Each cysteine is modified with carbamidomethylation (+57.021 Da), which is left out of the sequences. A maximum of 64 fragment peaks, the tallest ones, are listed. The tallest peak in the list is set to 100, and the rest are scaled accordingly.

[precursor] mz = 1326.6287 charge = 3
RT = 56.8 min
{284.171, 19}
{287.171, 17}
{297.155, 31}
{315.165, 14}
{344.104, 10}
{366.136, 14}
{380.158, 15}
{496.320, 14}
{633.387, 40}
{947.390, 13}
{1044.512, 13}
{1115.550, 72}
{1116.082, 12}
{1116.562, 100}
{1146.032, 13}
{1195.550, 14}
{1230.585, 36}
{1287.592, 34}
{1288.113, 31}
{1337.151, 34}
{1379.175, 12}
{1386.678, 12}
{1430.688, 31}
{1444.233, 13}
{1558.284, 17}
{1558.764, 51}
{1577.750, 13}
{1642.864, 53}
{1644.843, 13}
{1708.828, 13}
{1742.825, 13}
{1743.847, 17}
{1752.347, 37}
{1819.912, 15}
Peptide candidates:
1) GGSLCSGN(deam)ETELVVNNDRQQGALFSLDACNHHLVHK - 20%
2) GGSLCSGNETELVVNN(deam)DRQQGALFSLDACNHHLVHK - 5%
3) GGSLCSGNETELVVN(deam)NDRQQGALFSLDACNHHLVHK - 5%
Too few site-determining ions to place the modification firmly.
Ion assignments, taking the likeliest candidate: 284.171 [y2]; 287.171 [a4]; 297.155 [b4-H2O]; 315.165 [b4]; 496.320 [y4]; 633.387 [y5]; 1044.512 [y8]; 1115.550 [y9]; 1116.082 [y19 2+]; 1230.585 [y10]; 1337.151 [y23 2+]; 1386.678 [y24 2+]; 1430.688 [y12]; 1558.284 [y27 2+]; 1577.750 [y13]; 1708.828 [y30 2+]; 1743.847 [y15-H2O]; 1752.347 [y31 2+]

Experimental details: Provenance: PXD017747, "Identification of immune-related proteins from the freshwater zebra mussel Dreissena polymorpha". The sample originates from Dreissena polymorpha. Protease used: trypsin. The spectra were recorded on Q Exactive HF.